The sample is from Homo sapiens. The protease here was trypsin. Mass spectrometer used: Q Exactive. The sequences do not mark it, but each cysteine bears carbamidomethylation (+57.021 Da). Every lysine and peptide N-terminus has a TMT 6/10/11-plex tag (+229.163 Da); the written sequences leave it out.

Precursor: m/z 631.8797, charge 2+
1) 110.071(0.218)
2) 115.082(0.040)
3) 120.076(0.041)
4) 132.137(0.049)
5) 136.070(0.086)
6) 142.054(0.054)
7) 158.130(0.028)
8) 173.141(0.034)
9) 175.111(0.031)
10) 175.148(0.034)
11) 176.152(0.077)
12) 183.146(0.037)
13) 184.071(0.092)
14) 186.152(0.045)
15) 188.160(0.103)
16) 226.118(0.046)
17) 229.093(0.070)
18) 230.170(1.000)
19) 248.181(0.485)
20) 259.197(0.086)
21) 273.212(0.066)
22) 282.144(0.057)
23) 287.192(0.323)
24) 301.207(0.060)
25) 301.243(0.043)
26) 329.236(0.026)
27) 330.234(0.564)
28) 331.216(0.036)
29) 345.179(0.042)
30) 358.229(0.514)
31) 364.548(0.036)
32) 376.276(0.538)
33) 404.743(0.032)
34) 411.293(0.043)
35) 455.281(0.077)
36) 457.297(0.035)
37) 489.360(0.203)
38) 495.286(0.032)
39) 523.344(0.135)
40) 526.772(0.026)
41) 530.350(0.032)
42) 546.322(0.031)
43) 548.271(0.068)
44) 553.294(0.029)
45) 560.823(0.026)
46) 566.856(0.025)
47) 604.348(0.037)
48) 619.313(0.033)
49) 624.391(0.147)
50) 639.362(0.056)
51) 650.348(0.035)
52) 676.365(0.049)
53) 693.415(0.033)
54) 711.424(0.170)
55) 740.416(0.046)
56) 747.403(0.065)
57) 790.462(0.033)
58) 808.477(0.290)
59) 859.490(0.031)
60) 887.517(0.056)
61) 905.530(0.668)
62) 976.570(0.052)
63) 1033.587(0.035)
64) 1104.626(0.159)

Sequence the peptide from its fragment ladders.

The precursor at m/z 631.8797, charge 2+, has a neutral mass of 1261.745 Da.

The y ions, taken from the C-terminus, build up from water plus a proton (19.018):
y1 376.276: +357.258 = K(+229.16)
y2 523.344: +147.068 = F
y3 624.391: +101.047 = T
y4 711.424: +87.033 = S
y5 808.477: +97.053 = P
y6 905.530: +97.053 = P
y7 976.570: +71.040 = A
Intact peptide (MH+) less the final y ion: 286.18 = G with the terminal +229.16

b series, read from the N-terminus, beginning at a proton (1.007):
b1 287.192: +286.185 = G with the terminal +229.16
b2 358.229: +71.037 = A
b3 455.281: +97.052 = P
b5 639.362: +184.081 = tentatively P + S, order unknown
b6 740.416: +101.054 = T
From the final b ion to the full peptide (MH+, water subtracted): 504.33 = tentatively F + K(+229.16), order unknown

The assignment is GAPPSTFK, and calculation gives its mass as 1261.744 Da.

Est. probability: 99%
Peaks accounted for: whole tag 230.170, y6 905.530, a2 330.234, y1 376.276, b2 358.229, b1 287.192, y5 808.477, y4 711.424, y3 624.391, y2 523.344, a1 259.197, b3 455.281, internal PPS 282.144, y6-H2O 887.517, b5 639.362, y7 976.570, b6 740.416, y4-H2O 693.415, y5-H2O 790.462, y5++ 404.743